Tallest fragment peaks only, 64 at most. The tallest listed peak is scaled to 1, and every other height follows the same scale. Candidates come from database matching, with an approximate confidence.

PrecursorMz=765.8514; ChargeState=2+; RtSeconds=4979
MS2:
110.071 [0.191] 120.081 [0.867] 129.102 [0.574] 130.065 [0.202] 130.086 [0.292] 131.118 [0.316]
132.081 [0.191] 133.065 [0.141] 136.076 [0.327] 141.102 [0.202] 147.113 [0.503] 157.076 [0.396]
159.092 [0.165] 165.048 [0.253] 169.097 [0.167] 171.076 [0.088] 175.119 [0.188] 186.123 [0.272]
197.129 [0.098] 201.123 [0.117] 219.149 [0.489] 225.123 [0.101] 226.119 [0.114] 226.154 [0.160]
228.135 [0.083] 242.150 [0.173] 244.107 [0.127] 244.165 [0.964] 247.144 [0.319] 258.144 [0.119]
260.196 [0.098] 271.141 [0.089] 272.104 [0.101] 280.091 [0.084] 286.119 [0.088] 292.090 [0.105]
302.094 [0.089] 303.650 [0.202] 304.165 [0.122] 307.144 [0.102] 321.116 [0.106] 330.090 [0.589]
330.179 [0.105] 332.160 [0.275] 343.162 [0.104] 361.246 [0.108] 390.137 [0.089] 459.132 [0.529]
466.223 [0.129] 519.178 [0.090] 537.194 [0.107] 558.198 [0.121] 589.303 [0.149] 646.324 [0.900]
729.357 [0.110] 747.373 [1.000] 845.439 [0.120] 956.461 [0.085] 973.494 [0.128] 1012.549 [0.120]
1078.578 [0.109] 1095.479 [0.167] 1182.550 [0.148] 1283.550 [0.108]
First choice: C(+39.99)WEVQDSGQTIPK (75%)
Precursor neutral mass: 1529.688 Da
Matched peaks: 129.102 [y1-H2O], 130.086 [y1-NH3], 147.113 [y1], 159.092 [imm(W)], 226.154 [y2-H2O], 244.165 [y2], 302.094 [a2], 330.090 [b2], 343.162 [VQD internal], 459.132 [b3], 558.198 [b4], 845.439 [y8], 956.461 [y9-NH3], 973.494 [y9]

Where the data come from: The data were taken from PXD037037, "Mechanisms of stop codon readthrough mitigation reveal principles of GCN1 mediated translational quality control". Species listed for the study: Caenorhabditis elegans and Homo sapiens. enzyme=trypsin. Precursors were fragmented using HCD; instrument: Q Exactive HF.